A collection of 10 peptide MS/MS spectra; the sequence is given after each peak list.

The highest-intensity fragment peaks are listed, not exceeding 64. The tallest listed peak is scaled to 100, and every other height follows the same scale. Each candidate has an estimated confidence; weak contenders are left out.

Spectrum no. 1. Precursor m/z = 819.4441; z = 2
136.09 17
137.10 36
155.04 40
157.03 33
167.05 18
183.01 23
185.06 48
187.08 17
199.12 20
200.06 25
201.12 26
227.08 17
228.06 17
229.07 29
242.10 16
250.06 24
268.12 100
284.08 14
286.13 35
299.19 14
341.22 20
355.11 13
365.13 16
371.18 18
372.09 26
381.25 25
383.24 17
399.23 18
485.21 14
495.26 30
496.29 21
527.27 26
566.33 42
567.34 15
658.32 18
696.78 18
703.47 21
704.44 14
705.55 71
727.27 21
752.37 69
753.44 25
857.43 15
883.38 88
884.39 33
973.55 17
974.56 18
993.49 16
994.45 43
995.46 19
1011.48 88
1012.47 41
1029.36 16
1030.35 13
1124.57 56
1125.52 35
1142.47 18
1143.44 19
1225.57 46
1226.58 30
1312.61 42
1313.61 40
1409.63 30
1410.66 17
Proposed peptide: IDPSTLQMWANILK[+8.0142]
Certainty: 99%
Not ruled out: -
Fragment assignments: 137.10 is y1-H2O, 155.04 is y1, 201.12 is a2, 229.07 is b2, 250.06 is y2-H2O, 268.12 is y2, 381.25 is y3, 495.26 is y4, 566.33 is y5, 567.34 is y5 isotope, 705.55 is y12^2, 727.27 is a7, 752.37 is y6, 753.44 is y6 isotope, 883.38 is y7, 884.39 is y7 isotope, 993.49 is y8-H2O, 994.45 is y8-NH3, 995.46 is y8-NH3 isotope, 1011.48 is y8, 1012.47 is y8 isotope, 1124.57 is y9, 1125.52 is y9 isotope, 1143.44 is b10, 1225.57 is y10, 1226.58 is y10 isotope, 1312.61 is y11, 1313.61 is y11 isotope, 1409.63 is y12, 1410.66 is y12 isotope

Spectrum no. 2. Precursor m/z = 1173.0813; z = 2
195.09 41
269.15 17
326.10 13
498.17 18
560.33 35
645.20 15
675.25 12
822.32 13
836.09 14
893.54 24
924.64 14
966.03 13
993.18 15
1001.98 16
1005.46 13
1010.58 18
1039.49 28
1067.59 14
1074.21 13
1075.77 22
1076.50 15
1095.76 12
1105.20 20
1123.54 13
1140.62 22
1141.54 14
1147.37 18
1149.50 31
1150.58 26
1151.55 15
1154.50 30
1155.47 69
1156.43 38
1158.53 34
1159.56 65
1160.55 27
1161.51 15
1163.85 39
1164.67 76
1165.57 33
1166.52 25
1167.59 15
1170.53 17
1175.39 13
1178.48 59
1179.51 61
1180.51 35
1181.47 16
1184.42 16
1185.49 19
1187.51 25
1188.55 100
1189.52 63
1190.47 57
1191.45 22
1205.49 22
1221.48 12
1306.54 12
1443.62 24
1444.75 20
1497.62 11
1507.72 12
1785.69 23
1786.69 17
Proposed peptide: GHMGDFGSIHR[+10.0083]PGIVVDYQNK[+8.0142]
Certainty: 99%
Not ruled out: -
Fragment assignments: 195.09 is b2, 269.15 is y2, 326.10 is b3, 498.17 is b5, 560.33 is y4, 645.20 is b6, 675.25 is y5, 836.09 is b16^2, 893.54 is b17^2, 924.64 is y16^2, 1010.58 is y18^2, 1039.49 is b10, 1076.50 is y19^2, 1123.54 is y10-NH3, 1140.62 is y10, 1141.54 is y10 isotope, 1163.85 is p-H2O^2, 1187.51 is b11-H2O, 1188.55 is b11-NH3, 1189.52 is b11-NH3 isotope, 1205.49 is b11

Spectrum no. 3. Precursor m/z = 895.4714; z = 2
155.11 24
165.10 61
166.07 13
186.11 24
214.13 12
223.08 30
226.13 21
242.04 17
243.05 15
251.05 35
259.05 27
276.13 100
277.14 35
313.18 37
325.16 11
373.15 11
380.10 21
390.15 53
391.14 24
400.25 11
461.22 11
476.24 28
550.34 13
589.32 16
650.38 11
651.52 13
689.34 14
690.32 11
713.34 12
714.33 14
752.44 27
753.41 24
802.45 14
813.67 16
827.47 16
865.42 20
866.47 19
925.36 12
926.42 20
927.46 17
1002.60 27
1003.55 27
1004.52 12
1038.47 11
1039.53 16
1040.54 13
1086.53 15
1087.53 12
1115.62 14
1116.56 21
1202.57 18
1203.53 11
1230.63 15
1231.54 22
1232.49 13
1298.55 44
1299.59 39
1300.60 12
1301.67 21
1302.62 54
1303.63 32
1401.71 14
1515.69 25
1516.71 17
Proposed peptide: FQNVADLHLYLYSAK[+8.0142]
Certainty: 99%
Not ruled out: -
Fragment assignments: 155.11 is y1, 226.13 is y2, 259.05 is b2-NH3, 276.13 is b2, 313.18 is y3, 373.15 is b3-NH3, 390.15 is b3, 461.22 is a4, 476.24 is y4, 589.32 is y5, 651.52 is y11^2, 752.44 is y6, 865.42 is y7, 925.36 is b8, 1002.60 is y8, 1038.47 is b9, 1115.62 is y9, 1230.63 is y10, 1301.67 is y11

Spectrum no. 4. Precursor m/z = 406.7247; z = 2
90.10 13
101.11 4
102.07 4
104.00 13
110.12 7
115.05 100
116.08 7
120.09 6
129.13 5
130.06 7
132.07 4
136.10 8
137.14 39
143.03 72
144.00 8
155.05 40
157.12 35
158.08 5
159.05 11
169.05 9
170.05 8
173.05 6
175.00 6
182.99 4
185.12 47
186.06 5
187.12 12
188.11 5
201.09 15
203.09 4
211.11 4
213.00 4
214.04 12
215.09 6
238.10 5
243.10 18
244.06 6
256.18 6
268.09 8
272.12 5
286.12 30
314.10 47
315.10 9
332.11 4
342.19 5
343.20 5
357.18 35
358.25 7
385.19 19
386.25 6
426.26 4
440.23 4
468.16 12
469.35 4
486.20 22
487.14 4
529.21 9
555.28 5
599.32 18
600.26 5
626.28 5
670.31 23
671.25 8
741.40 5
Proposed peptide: AAALEAMK[+8.0142]
Certainty: 99%
Not ruled out: -
Fragment assignments: 104.00 is imm. M, 115.05 is a2, 137.14 is y1-H2O, 143.03 is b2, 155.05 is y1, 214.04 is b3, 268.09 is y2-H2O, 286.12 is y2, 357.18 is y3, 358.25 is y3 isotope, 468.16 is y4-H2O, 469.35 is y4-H2O isotope, 486.20 is y4, 487.14 is y4 isotope, 599.32 is y5, 600.26 is y5 isotope, 670.31 is y6, 671.25 is y6 isotope, 741.40 is y7

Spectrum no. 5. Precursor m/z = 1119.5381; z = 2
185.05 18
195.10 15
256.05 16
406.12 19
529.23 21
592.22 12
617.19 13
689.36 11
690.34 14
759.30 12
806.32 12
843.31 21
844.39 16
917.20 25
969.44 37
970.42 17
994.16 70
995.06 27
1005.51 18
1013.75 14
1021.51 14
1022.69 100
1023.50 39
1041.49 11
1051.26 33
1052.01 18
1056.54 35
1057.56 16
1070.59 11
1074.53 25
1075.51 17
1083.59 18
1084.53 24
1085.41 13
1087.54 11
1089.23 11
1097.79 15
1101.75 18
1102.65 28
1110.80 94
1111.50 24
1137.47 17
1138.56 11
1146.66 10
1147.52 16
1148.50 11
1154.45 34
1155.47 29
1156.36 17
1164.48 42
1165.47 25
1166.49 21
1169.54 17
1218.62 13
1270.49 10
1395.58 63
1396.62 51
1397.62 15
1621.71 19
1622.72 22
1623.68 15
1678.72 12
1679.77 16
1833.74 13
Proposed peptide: HGGPGPGGPEPELSPITEGSEAR[+10.0083]
Certainty: 99%
Not ruled out: -
Fragment assignments: 185.05 is y1, 195.10 is b2, 256.05 is y2, 406.12 is b5, 529.23 is y5, 617.19 is b8, 689.36 is y13-H2O^2, 759.30 is y7, 843.31 is b10, 969.44 is y9, 970.42 is y9 isotope, 994.16 is y20^2, 1022.69 is y21^2, 1051.26 is y22^2, 1056.54 is y10, 1057.56 is y10 isotope, 1110.80 is p-H2O^2, 1154.45 is a13, 1164.48 is b13-H2O, 1165.47 is b13-H2O isotope, 1169.54 is y11, 1395.58 is y13, 1396.62 is y13 isotope, 1621.71 is y15, 1622.72 is y15 isotope, 1678.72 is y16, 1679.77 is y16 isotope

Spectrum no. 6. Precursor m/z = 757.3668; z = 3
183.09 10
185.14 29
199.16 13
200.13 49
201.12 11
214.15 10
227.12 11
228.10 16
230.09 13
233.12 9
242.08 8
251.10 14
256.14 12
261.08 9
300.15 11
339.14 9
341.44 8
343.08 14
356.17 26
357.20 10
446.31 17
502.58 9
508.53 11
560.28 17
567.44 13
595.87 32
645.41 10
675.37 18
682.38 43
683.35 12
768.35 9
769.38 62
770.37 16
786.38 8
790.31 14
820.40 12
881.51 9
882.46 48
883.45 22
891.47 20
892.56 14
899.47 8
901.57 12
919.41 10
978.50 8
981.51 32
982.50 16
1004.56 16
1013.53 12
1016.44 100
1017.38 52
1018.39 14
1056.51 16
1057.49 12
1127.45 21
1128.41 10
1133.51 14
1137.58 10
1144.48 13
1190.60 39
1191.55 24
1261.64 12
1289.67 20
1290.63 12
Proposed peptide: NLQLFMENK[+8.0142]QPEDDLFDR[+10.0083]
Certainty: 99%
Not ruled out: -
Fragment assignments: 185.14 is y1, 200.13 is a2, 228.10 is b2, 300.15 is y2, 339.14 is b3-NH3, 356.17 is b3, 560.28 is y4, 675.37 is y5, 790.31 is y6, 901.57 is y14^2, 919.41 is y7, 1016.44 is y8, 1017.38 is y8 isotope, 1127.45 is y9-NH3, 1128.41 is y9-NH3 isotope, 1144.48 is y9

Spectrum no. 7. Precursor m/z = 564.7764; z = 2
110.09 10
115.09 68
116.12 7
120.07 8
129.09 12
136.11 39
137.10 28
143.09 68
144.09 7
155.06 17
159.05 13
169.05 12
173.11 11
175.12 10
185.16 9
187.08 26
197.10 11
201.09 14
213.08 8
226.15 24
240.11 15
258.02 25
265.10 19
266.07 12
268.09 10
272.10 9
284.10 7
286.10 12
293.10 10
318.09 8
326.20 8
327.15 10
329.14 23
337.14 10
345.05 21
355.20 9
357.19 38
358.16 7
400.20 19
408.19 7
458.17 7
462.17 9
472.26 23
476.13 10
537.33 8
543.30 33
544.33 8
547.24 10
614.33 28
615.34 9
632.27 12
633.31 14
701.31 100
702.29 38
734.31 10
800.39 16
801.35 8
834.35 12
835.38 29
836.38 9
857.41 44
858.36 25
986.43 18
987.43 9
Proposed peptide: AAEGVSAADMAK[+8.0142]
Certainty: 99%
Not ruled out: -
Fragment assignments: 115.09 is a2, 143.09 is b2, 155.06 is y1, 226.15 is y2, 272.10 is b3, 329.14 is b4, 357.19 is y3, 358.16 is y3 isotope, 400.20 is a5, 472.26 is y4, 543.30 is y5, 544.33 is y5 isotope, 614.33 is y6, 615.34 is y6 isotope, 701.31 is y7, 702.29 is y7 isotope, 800.39 is y8, 801.35 is y8 isotope, 857.41 is y9, 858.36 is y9 isotope, 986.43 is y10, 987.43 is y10 isotope

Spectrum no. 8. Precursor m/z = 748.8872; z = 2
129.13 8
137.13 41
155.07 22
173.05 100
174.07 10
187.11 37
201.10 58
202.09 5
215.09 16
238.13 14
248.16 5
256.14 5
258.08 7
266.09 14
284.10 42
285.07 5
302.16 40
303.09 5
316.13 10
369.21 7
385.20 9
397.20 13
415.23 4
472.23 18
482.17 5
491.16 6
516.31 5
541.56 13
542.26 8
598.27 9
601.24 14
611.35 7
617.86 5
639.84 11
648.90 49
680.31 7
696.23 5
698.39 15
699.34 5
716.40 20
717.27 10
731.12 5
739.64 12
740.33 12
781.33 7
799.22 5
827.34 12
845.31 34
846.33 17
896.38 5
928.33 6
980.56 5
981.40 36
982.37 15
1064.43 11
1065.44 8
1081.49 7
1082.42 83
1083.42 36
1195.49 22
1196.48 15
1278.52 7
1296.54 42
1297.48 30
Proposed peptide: TVTITK[+8.0142]EDESTEK[+8.0142]
Certainty: 99%
Not ruled out: -
Fragment assignments: 137.13 is y1-H2O, 155.07 is y1, 173.05 is a2, 201.10 is b2, 266.09 is y2-H2O, 284.10 is y2, 302.16 is b3, 385.20 is y3, 397.20 is b4-H2O, 415.23 is b4, 472.23 is y4, 482.17 is y8-H2O^2, 491.16 is y8^2, 516.31 is b5, 598.27 is y10^2 or b11-H2O^2, 601.24 is y5, 639.84 is y11-H2O^2, 648.90 is y11^2, 698.39 is y12^2, 716.40 is y6, 717.27 is y6 isotope, 739.64 is p-H2O^2, 781.33 is b7, 827.34 is y7-H2O, 845.31 is y7, 846.33 is y7 isotope, 896.38 is b8, 981.40 is y8, 982.37 is y8 isotope, 1064.43 is y9-H2O, 1082.42 is y9, 1083.42 is y9 isotope, 1195.49 is y10, 1196.48 is y10 isotope, 1278.52 is y11-H2O, 1296.54 is y11, 1297.48 is y11 isotope

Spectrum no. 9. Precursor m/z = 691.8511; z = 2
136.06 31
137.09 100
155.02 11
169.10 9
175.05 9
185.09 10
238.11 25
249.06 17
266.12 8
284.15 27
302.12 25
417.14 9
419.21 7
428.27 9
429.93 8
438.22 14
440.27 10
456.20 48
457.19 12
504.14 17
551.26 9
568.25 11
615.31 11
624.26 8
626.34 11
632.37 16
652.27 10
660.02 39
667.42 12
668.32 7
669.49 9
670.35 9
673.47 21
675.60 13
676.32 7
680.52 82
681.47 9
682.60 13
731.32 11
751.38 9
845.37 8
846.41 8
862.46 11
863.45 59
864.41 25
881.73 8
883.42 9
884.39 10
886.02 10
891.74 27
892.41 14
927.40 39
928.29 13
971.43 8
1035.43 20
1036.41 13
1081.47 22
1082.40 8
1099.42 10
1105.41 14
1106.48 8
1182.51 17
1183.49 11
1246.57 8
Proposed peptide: K[+8.0142]FGDPVVQSDM[+15.9949]K[+8.0142]
Certainty: 99%
Not ruled out: -
Fragment assignments: 137.09 is y1-H2O, 155.02 is y1, 266.12 is b2-H2O, 284.15 is b2, 302.12 is y2, 417.14 is y3, 428.27 is a4, 438.22 is b4-H2O, 456.20 is b4, 457.19 is b4 isotope, 504.14 is y4, 632.37 is y5, 652.27 is b6, 731.32 is y6, 751.38 is b7, 862.46 is b8-NH3, 927.40 is y8, 928.29 is y8 isotope, 1081.47 is b10, 1082.40 is b10 isotope, 1099.42 is y10, 1246.57 is y11

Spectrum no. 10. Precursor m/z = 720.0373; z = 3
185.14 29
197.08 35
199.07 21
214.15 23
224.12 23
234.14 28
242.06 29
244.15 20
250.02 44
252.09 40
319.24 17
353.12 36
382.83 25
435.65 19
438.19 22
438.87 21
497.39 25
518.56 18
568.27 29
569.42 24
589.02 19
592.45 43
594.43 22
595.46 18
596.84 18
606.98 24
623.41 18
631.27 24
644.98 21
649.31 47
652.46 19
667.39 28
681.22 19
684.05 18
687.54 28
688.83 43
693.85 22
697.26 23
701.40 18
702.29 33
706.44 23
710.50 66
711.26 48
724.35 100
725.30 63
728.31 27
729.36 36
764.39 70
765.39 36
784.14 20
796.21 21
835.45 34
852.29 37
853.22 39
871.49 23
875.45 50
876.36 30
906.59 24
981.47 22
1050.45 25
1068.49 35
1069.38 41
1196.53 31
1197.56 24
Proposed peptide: LK[+8.0142]S[+79.9663]PSQK[+8.0142]QDGGTAPVASASPK[+8.0142]
Certainty: 98%
Not ruled out: -
Fragment assignments: 234.14 is y2-H2O, 250.02 is b2, 252.09 is y2, 319.24 is b3-H3PO4, 382.83 is y8^2, 497.39 is y11^2 or b8^2, 568.27 is y6, 649.31 is b13-H3PO4^2 or y7-H2O, 667.39 is y7, 687.54 is p-H3PO4^3, 688.83 is b13-H2O^2, 706.44 is y15-H2O^2, 729.36 is b6, 764.39 is y8, 765.39 is y8 isotope, 796.21 is b15^2, 835.45 is y9, 871.49 is y18^2, 1050.45 is y12

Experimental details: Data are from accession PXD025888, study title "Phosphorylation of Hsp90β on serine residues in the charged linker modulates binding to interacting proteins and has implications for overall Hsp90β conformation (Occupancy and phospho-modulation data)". Biological source: Homo sapiens. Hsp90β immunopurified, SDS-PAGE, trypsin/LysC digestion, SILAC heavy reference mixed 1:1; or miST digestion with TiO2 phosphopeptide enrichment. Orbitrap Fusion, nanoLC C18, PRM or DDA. Data were collected on Orbitrap Fusion. Fragment m/z values are accurate only to about 0.5.